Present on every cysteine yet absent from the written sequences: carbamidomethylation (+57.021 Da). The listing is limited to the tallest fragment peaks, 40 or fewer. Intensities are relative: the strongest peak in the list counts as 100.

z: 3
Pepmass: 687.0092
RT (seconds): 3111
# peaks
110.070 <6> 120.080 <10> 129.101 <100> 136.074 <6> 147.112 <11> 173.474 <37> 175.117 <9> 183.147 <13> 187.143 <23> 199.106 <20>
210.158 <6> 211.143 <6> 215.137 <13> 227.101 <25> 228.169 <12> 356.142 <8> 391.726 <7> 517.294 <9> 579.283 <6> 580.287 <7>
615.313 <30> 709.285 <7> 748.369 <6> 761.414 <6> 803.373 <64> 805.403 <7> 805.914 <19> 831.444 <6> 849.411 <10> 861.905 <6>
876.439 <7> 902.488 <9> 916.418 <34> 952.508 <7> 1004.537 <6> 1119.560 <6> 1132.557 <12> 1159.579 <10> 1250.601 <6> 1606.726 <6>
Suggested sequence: KVPEPEEMDKDMILQEK
Match confidence: 99%
Molecular formula: C88H147N21O31S2 | Theoretical neutral mass: 2058.0013 Da | Share of listed intensity explained: 47% | Protein's organism: Labeo rohita | Neutral mass: 2058.006 Da | Order not fixed by the main ion series: K1-V2, P3-E4, P5-E7, M12-I13, L14-E16
Matched peaks: 147.112 (y1) | 517.294 (y4) | 761.414 (y6) | 876.439 (y7) | 1004.537 (y8) | 1119.560 (y9) | 1250.601 (y10) | 803.373 (y13^2) | 916.418 (y15^2) | 228.169 (b2) | 129.101 (y1-18) | 210.158 (b2-18) | 211.143 (b2-17) | 356.142 (internal EPE)

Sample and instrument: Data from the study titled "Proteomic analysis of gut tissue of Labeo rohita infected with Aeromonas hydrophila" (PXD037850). Sample organism: Labeo rohita. Sample conditions: material: intestine tissue; treatment: vehicle (PBS injection); time: 48 hours post infection. Protease: trypsin. The instrument was Orbitrap Fusion, and the fragmentation method was HCD.